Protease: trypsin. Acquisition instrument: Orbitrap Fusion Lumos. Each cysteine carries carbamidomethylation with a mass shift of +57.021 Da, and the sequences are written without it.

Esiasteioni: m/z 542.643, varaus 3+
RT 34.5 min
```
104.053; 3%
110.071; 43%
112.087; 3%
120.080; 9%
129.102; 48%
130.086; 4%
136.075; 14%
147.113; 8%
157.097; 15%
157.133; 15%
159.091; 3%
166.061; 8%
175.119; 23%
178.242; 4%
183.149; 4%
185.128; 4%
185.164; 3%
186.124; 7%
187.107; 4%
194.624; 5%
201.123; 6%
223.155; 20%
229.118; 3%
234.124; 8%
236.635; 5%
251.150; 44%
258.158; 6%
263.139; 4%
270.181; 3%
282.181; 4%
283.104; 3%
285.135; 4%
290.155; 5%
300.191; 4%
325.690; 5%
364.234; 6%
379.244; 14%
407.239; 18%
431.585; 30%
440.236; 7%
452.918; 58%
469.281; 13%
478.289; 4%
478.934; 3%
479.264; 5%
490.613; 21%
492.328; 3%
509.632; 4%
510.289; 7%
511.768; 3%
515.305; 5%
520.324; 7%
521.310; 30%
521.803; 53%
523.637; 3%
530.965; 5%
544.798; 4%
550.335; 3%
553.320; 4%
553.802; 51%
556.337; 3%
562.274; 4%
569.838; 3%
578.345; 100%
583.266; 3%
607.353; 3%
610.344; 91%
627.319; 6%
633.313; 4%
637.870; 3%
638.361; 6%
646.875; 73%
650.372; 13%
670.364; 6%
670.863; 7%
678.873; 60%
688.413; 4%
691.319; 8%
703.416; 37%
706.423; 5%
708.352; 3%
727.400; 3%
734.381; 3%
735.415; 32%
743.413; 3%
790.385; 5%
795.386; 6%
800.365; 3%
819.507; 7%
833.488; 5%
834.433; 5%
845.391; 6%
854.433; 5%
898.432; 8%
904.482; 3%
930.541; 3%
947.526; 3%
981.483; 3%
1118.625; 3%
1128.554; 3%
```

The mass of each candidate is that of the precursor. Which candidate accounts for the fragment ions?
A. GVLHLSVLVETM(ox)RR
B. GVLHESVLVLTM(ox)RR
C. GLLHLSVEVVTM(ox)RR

A
Tally of matched b and y ions: 15 for A, 8 for B and 2 for C.

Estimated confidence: firm
Peak assignments: 104.05 = imm. M | 110.07 = imm. H | 112.09 = imm. R-NH3 | 129.10 = a2 | 157.10 = b2 | 175.12 = y1 | 258.16 = y4-CH4SO 2+ | 270.18 = b3 | 282.18 = internal LSV-H2O | 290.16 = y4 2+ | 300.19 = internal LSV | 364.23 = internal LHL | 379.24 = a4 | 407.24 = b4 | 452.92 = y11 3+ | 478.29 = y8-CH4SO 2+ | 490.61 = y12 3+ | 492.33 = a5 | 510.29 = y8 2+ | 515.31 = b10-H2O 2+ | 520.32 = b5 | 521.31 = prec-CH4SO 3+ | 521.80 = y9-CH4SO 2+ | 523.64 = y13 3+ | 544.80 = y9-H2O 2+ | 553.80 = y9 2+ | 562.27 = y4-NH3 | 578.35 = y10-CH4SO 2+ | 607.35 = b6 | 610.34 = y10 2+ | 646.88 = y11-CH4SO 2+ | 670.36 = y11-NH3 2+ | 670.86 = y11-NH3 2+ iso1 | 678.87 = y11 2+ | 688.41 = b7-H2O | 691.32 = y5-NH3 | 703.42 = y12-CH4SO 2+ | 706.42 = b7 | 708.35 = y5 | 735.42 = y12 2+ | 743.41 = y6-CH4SO | 790.39 = y6-NH3 | 819.51 = b8
Another precursor seems to contribute: NVFHFAEMPLHQR, 3+, precursor 542.61. Ions: 440.24 = y3 | 553.32 = y4 | 650.37 = y5 | 845.39 = b7 | 1128.55 = y9